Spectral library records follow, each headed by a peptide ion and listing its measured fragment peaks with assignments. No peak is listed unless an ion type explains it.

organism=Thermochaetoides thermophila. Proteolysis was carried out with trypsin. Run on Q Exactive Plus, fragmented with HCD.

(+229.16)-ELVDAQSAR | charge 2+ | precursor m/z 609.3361
x 112.087, RelativeIntensity 33, ann R-NH3 immonium
x 158.092, RelativeIntensity 97, ann y1-NH3
x 159.076, RelativeIntensity 32, ann int(SA)
x 175.118, RelativeIntensity 296, ann y1
x 229.128, RelativeIntensity 59, ann y2-NH3
x 230.170, RelativeIntensity 299, ann cleaved tag
x 246.155, RelativeIntensity 39, ann y2
x 316.160, RelativeIntensity 101, ann y3-NH3
x 331.217, RelativeIntensity 91, ann a1
x 333.188, RelativeIntensity 32, ann y3
x 359.212, RelativeIntensity 298, ann b1
x 444.300, RelativeIntensity 52, ann a2
x 461.246, RelativeIntensity 30, ann y4
x 472.295, RelativeIntensity 181, ann b2
x 532.282, RelativeIntensity 999, ann y5
x 571.364, RelativeIntensity 175, ann b3
x 600.332, RelativeIntensity 176, ann prec-H2O 2+
x 647.309, RelativeIntensity 113, ann y6
x 686.391, RelativeIntensity 975, ann b4
x 746.377, RelativeIntensity 113, ann y7
x 757.428, RelativeIntensity 227, ann b5
x 857.491, RelativeIntensity 35, ann a6
x 859.461, RelativeIntensity 291, ann y8
x 885.486, RelativeIntensity 204, ann b6
x 954.507, RelativeIntensity 57, ann b7-H2O
x 972.517, RelativeIntensity 143, ann b7
x 1025.549, RelativeIntensity 45, ann b8-H2O
Chance of being right: 0.99

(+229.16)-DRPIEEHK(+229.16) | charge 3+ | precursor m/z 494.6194
x 110.071, RelativeIntensity 263, ann H immonium
x 230.170, RelativeIntensity 500, ann cleaved tag
x 251.152, RelativeIntensity 129, ann b2 2+
x 257.170, RelativeIntensity 291, ann y2 2+
x 312.686, RelativeIntensity 99, ann y3-H2O 2+
x 345.196, RelativeIntensity 157, ann b1
x 376.275, RelativeIntensity 774, ann y1
x 420.741, RelativeIntensity 255, ann b5 2+
x 484.271, RelativeIntensity 260, ann b2-NH3
x 485.263, RelativeIntensity 398, ann b6 2+
x 488.615, RelativeIntensity 251, ann prec-H2O 3+
x 488.945, RelativeIntensity 999, ann prec-NH3 3+
x 491.282, RelativeIntensity 96, ann y6 2+
x 501.297, RelativeIntensity 113, ann b2
x 513.333, RelativeIntensity 583, ann y2
x 553.792, RelativeIntensity 248, ann b7 2+
x 569.331, RelativeIntensity 199, ann y7 2+
x 624.365, RelativeIntensity 85, ann y3-H2O
x 642.375, RelativeIntensity 294, ann y3
x 694.408, RelativeIntensity 179, ann b4-NH3
x 753.409, RelativeIntensity 93, ann y4-H2O
x 771.417, RelativeIntensity 183, ann y4
x 823.451, RelativeIntensity 184, ann b5-NH3
x 840.475, RelativeIntensity 98, ann b5
x 941.522, RelativeIntensity 74, ann a6
x 952.492, RelativeIntensity 175, ann b6-NH3
x 969.520, RelativeIntensity 171, ann b6
x 981.556, RelativeIntensity 129, ann y6
x 1106.578, RelativeIntensity 75, ann b7
Chance of being right: 0.99

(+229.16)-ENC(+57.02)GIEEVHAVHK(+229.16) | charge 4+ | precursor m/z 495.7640
x 102.055, RelativeIntensity 50, ann E immonium
x 110.071, RelativeIntensity 423, ann H immonium
x 133.043, RelativeIntensity 96, ann C(cam) immonium
x 209.103, RelativeIntensity 88, ann int(HA)
x 230.170, RelativeIntensity 219, ann cleaved tag
x 237.133, RelativeIntensity 61, ann int(VH)
x 257.170, RelativeIntensity 89, ann y2 2+
x 259.092, RelativeIntensity 64, ann int(EE)
x 300.152, RelativeIntensity 212, ann int(GIE)
x 308.171, RelativeIntensity 91, ann int(VHA)
x 342.223, RelativeIntensity 65, ann y4 2+
x 359.212, RelativeIntensity 129, ann b1
x 376.274, RelativeIntensity 479, ann y1
x 410.752, RelativeIntensity 355, ann y5 2+
x 460.286, RelativeIntensity 167, ann y6 2+
x 473.254, RelativeIntensity 302, ann b2
x 513.333, RelativeIntensity 690, ann y2
x 515.803, RelativeIntensity 51, ann y7-H2O 2+
x 524.807, RelativeIntensity 114, ann y7 2+
x 580.323, RelativeIntensity 309, ann y8-H2O 2+
x 589.329, RelativeIntensity 591, ann y8 2+
x 605.291, RelativeIntensity 85, ann a3
x 612.402, RelativeIntensity 417, ann y3
x 633.285, RelativeIntensity 165, ann b3
x 645.871, RelativeIntensity 102, ann y9 2+
x 662.310, RelativeIntensity 94, ann a4
x 673.280, RelativeIntensity 113, ann b4-NH3
x 674.383, RelativeIntensity 95, ann y10 2+
x 683.439, RelativeIntensity 433, ann y4
x 690.306, RelativeIntensity 999, ann b4
x 775.396, RelativeIntensity 88, ann a5
x 803.389, RelativeIntensity 121, ann b5
x 820.498, RelativeIntensity 96, ann y5
Chance of being right: 0.99

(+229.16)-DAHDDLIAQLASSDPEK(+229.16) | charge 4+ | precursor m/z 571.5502
x 110.071, RelativeIntensity 30, ann H immonium
x 159.076, RelativeIntensity 25, ann int(AS)
x 185.128, RelativeIntensity 29, ann int(IA)
x 199.107, RelativeIntensity 38, ann int(PE-CO)
x 200.102, RelativeIntensity 64, ann int(AQ)
x 227.102, RelativeIntensity 26, ann int(PE)
x 230.169, RelativeIntensity 81, ann cleaved tag
x 292.683, RelativeIntensity 28, ann y3-H2O 2+
x 301.688, RelativeIntensity 500, ann y3 2+
x 313.186, RelativeIntensity 56, ann int(IAQ)
x 334.662, RelativeIntensity 25, ann b4 2+
x 359.200, RelativeIntensity 32, ann y4 2+
x 376.274, RelativeIntensity 392, ann y1
x 392.176, RelativeIntensity 375, ann b5 2+
x 448.718, RelativeIntensity 710, ann b6 2+
x 487.307, RelativeIntensity 45, ann y2-H2O
x 505.260, RelativeIntensity 470, ann b7 2+
x 505.317, RelativeIntensity 298, ann y2
x 540.779, RelativeIntensity 478, ann b8 2+
x 602.370, RelativeIntensity 999, ann y3
x 604.807, RelativeIntensity 606, ann b9 2+
x 661.349, RelativeIntensity 135, ann b10 2+
x 668.315, RelativeIntensity 30, ann b4
x 717.396, RelativeIntensity 90, ann y4
x 731.378, RelativeIntensity 85, ann b12-H2O 2+
x 783.345, RelativeIntensity 105, ann b5
x 804.430, RelativeIntensity 59, ann y5
x 891.461, RelativeIntensity 87, ann y6
x 896.430, RelativeIntensity 147, ann b6
x 1009.514, RelativeIntensity 111, ann b7
x 1080.550, RelativeIntensity 116, ann b8
x 1208.614, RelativeIntensity 30, ann b9
Chance of being right: 0.99

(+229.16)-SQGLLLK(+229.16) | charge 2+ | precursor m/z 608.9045
x 230.169, RelativeIntensity 999, ann cleaved tag
x 289.207, RelativeIntensity 86, ann a1
x 317.201, RelativeIntensity 362, ann b1
x 376.274, RelativeIntensity 824, ann y1
x 417.265, RelativeIntensity 84, ann a2
x 427.249, RelativeIntensity 64, ann b2-H2O
x 445.259, RelativeIntensity 269, ann b2
x 489.358, RelativeIntensity 446, ann y2
x 502.281, RelativeIntensity 210, ann b3
x 587.369, RelativeIntensity 201, ann a4
x 599.900, RelativeIntensity 299, ann prec-H2O 2+
x 602.443, RelativeIntensity 363, ann y3
x 615.364, RelativeIntensity 516, ann b4
x 700.457, RelativeIntensity 82, ann a5
x 715.527, RelativeIntensity 143, ann y4
x 728.449, RelativeIntensity 624, ann b5
x 772.548, RelativeIntensity 431, ann y5
x 841.533, RelativeIntensity 417, ann b6
x 883.577, RelativeIntensity 74, ann y6-NH3
x 900.606, RelativeIntensity 246, ann y6
Chance of being right: 0.99